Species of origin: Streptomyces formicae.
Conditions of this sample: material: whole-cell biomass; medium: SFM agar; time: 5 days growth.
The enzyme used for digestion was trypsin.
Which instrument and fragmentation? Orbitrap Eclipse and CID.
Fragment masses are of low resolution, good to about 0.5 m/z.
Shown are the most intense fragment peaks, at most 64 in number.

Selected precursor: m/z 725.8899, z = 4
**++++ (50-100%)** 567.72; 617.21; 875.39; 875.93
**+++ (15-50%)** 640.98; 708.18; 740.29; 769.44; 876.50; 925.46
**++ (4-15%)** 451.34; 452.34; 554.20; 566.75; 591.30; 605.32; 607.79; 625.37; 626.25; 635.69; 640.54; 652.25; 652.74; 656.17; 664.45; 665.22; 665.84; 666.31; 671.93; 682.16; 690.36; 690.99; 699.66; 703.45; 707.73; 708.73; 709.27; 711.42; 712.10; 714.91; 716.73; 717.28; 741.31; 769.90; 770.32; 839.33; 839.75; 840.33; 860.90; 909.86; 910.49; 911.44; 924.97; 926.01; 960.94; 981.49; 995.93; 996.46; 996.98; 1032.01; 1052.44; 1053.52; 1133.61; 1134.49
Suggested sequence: [TMTpro]-SLLNTPLHELDPDVAAAVDAELHR
Estimated confidence: secure
Molecular formula: C121[13C]7H207N33[15N]2O41
Error: -2.0 ppm
Bond coverage: 11 of 23
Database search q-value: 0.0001
From protein: Serine hydroxymethyltransferase (glyA, A0A291QG22)
Organism: Streptomyces formicae
Precursor neutral mass: 2899.530 Da
Order not fixed by the main ion series: S1-T5, P6-H8, E9-D11, P12-D13, E21-R24
Ions assigned: [(554.20, "y4"), (625.37, "y5"), (740.29, "y6"), (839.33, "y7"), (910.49, "y8"), (981.49, "y9"), (1052.44, "y10"), (860.90, "y16 2+"), (690.36, "y19 3+"), (769.44, "b11 2+"), (875.39, "b13 2+"), (925.46, "b14 2+"), (960.94, "b15 2+"), (996.46, "b16 2+"), (1032.01, "b17 2+"), (1134.49, "y11-NH3"), (741.31, "y6 isotope"), (911.44, "y8 isotope")]